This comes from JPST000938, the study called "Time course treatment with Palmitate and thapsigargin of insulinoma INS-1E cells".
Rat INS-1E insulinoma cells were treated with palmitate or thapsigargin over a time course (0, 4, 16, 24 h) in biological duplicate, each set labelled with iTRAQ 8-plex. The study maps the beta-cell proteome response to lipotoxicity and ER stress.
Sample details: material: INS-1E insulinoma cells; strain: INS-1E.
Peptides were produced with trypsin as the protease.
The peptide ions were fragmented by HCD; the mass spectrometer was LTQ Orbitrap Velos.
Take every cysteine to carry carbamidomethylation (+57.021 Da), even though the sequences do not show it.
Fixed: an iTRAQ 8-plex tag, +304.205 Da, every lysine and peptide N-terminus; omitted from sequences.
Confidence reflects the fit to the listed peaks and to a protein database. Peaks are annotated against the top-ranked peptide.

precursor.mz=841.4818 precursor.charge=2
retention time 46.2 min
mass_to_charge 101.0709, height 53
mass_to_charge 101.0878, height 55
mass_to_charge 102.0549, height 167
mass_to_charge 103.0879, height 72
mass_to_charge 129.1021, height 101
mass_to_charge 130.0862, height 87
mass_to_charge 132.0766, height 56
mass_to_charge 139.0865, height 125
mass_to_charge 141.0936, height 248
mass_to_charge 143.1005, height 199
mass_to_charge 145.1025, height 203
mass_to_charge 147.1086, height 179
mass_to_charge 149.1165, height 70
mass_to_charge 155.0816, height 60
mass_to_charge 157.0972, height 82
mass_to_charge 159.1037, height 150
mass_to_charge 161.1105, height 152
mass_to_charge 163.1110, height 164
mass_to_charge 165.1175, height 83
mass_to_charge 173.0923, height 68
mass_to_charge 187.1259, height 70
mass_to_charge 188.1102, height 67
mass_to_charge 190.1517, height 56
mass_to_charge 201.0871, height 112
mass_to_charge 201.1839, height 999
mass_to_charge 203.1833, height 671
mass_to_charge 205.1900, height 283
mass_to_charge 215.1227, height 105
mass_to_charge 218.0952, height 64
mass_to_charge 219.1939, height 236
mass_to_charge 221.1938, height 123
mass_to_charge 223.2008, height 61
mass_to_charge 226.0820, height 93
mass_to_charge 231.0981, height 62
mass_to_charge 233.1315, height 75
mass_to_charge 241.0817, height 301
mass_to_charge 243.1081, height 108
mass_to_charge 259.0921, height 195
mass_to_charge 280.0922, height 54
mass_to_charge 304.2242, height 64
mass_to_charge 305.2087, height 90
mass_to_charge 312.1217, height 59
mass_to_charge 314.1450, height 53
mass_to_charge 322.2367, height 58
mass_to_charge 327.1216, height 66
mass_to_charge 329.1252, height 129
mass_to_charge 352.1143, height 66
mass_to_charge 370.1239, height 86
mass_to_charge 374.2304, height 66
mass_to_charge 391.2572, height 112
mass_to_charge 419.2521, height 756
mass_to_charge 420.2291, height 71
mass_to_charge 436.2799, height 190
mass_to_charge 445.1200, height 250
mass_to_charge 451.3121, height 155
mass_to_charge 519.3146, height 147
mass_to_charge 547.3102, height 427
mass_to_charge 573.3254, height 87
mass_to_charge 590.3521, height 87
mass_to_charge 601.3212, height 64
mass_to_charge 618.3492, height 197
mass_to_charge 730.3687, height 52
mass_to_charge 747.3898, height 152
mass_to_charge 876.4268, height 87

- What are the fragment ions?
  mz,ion
451.3121,y1+ +K
419.2521,b1+ +N
547.3102,b2+ +Q
618.3492,b3+ +A
747.3898,b4+ +E
876.4268,b5+ +E
601.3212,b3-NH3+
730.3687,b4-NH3+
391.2572,a1+
519.3146,a2+
590.3521,a3+
101.0709,Q immonium
102.0549,E immonium
305.2087,tag ion

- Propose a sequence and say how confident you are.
  NQAEEELIK, 99%

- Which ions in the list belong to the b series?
  b1, b2, b3, b4 and b5.

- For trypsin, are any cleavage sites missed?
  There are none.

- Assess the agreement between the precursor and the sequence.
  The calculated value is m/z 841.4827, and the resulting error is -1.0 ppm.